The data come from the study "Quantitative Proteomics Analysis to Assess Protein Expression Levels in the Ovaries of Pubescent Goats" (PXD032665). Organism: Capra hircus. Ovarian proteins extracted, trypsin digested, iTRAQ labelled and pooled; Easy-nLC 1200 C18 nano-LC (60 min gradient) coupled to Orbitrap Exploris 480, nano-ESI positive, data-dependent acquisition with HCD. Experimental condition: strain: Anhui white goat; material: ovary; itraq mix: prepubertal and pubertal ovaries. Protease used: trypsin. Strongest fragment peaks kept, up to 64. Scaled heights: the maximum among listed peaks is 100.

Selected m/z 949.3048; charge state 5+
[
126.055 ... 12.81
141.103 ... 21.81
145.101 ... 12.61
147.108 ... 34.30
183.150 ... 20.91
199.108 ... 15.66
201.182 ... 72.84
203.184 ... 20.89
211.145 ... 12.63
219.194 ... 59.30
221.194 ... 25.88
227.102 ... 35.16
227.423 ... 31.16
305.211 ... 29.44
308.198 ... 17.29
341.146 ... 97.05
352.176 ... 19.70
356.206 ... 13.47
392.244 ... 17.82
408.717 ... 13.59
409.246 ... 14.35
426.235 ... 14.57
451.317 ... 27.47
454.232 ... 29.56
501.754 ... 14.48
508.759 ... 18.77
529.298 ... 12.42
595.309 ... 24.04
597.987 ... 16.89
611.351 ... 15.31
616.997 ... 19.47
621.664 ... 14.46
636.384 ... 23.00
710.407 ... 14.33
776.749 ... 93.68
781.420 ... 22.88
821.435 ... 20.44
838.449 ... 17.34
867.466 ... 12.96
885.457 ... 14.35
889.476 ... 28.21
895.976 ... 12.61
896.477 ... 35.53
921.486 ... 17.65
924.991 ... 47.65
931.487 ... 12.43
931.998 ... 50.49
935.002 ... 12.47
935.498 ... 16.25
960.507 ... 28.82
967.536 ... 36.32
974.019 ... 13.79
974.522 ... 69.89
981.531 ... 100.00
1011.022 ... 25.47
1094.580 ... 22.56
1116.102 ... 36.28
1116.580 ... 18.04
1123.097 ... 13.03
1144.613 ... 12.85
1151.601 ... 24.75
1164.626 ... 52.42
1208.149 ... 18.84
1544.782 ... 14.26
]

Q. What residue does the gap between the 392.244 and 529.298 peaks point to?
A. Gap: 137.054 | Match: histidine (H) | Residue mass: 137.059

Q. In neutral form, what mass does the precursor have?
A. From (m/z − 1.00728) × 5 we get 4741.488 Da.

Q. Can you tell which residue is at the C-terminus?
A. K, lysine.

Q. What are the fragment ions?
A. y1 (451.317) | y2 (611.351) | y3 (710.407) | y5++ (636.384) | y9++ (867.466) | y10++ (924.991) | y10+++ (616.997) | y11++ (960.507) | y12++ (1011.022) | y14++ (1116.102) | y15++ (1164.626) | y15+++ (776.749) | b1 (392.244) | b2 (529.298) | b3++ (352.176) | b4++ (408.717) | b6++ (508.759) | b10++ (896.477) | b10+++ (597.987) | b11++ (931.998) | b11+++ (621.664) | b12++ (981.531) | b14++ (1094.580) | b15++ (1151.601) | b16++ (1208.149) | y4-H2O (821.435) | internal-LP-CO (183.150) | internal-PE-CO (199.108) | internal-LP (211.145) | internal-PE (227.102) | internal-LPP (308.198) | internal-PEN (341.146) | internal-PPLT (409.246) | internal-PENL (454.232) | internal-PPLTAD (595.309) | intact tag (305.211)

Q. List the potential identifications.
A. [+304.2054]-SHC[+71.0371]IAEIDK[+304.2054]DAVPENLPPLTADFAEDK[+304.2054]EVC[+57.0215]K[+304.2054] (prob. 90%)

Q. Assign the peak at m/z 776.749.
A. Peak m/z 776.749 -> y15+++: the last 15 residues (PPLTADFAEDKEVCK), charge 3+.